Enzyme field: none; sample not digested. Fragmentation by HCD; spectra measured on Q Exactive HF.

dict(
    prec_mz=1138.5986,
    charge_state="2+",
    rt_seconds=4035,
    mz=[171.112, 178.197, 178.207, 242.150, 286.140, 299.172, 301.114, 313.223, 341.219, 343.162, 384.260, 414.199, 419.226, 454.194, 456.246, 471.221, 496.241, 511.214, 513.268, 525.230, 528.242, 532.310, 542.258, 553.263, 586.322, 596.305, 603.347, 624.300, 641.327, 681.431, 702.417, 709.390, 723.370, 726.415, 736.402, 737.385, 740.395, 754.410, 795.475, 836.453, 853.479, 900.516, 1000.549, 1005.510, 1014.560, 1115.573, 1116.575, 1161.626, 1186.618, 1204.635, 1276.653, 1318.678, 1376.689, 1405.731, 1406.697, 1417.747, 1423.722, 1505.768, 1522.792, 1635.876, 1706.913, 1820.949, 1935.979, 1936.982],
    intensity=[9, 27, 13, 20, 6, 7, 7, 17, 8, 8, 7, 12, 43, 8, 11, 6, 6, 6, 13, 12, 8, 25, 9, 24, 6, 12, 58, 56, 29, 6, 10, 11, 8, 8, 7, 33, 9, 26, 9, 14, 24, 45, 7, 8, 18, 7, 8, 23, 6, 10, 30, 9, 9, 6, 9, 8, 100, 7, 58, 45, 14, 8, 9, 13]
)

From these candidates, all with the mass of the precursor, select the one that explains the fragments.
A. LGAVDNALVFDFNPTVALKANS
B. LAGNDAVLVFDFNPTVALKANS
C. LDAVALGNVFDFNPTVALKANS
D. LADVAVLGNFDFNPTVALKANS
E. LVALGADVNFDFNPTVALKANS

Answer: A, LGAVDNALVFDFNPTVALKANS.

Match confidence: 0.99
Peaks accounted for:
mz,ion
419.226,y4
532.310,y5 +L
603.347,y6 +A
702.417,y7 +V
900.516,y9 +PT
1014.560,y10 +N
1161.626,y11 +F
1276.653,y12 +D
1423.722,y13 +F
1522.792,y14 +V
1635.876,y15 +L
1706.913,y16 +A
1820.949,y17 +N
1935.979,y18 +D
171.112,b2 +LG
242.150,b3 +A
341.219,b4 +V
456.246,b5 +D
641.327,b7 +NA
754.410,b8 +L
853.479,b9 +V
1000.549,b10 +F
1115.573,b11 +D
1376.689,b13 +FN
586.322,y6-17
1406.697,y13-17
1505.768,y14-17
553.263,b6-17
624.300,b7-17
736.402,b8-18
737.385,b8-17
836.453,b9-17
313.223,a4
726.415,a8
286.140,int(AVD)
299.172,int(NAL)
301.114,int(DNA)
343.162,int(GAVD)
384.260,int(ALKA)
414.199,int(DNAL)
1116.575,b11 M+1
1936.982,y18 M+1